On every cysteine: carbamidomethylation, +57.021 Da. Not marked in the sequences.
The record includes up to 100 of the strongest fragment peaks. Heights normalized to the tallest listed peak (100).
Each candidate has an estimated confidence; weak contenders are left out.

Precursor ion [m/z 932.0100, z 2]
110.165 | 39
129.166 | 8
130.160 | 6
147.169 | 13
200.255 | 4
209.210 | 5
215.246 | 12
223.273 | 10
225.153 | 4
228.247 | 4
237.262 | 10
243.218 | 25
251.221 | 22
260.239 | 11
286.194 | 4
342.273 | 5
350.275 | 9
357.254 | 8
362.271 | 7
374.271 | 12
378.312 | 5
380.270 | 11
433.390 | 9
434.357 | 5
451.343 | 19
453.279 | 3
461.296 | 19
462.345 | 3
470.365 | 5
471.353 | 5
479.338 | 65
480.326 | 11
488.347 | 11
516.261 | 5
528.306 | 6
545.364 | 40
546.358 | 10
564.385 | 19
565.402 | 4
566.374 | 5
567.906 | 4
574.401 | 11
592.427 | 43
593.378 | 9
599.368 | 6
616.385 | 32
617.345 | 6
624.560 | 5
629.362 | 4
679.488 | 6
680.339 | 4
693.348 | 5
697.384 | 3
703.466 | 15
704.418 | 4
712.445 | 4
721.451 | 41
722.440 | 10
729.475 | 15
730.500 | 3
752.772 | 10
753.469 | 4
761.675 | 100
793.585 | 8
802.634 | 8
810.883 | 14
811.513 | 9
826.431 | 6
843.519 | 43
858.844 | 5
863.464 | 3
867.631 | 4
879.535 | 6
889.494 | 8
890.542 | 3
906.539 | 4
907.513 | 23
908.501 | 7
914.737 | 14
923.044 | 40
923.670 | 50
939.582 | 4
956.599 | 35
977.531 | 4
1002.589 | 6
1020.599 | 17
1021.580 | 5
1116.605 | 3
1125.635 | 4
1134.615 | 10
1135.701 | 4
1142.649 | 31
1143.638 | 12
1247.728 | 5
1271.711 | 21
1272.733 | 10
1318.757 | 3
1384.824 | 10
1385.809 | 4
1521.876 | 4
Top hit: ELVHLEWLNLAGNNLK 60%
Neutral mass: 1862.005 Da
Identified fragments: 826.43 (y8-NH3), 1116.61 (b9-H2O), 1134.62 (b9), 1142.65 (y10)

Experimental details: The sample: run type: standard. The experiment used HCD for fragmentation. The sample consists of synthetic peptides.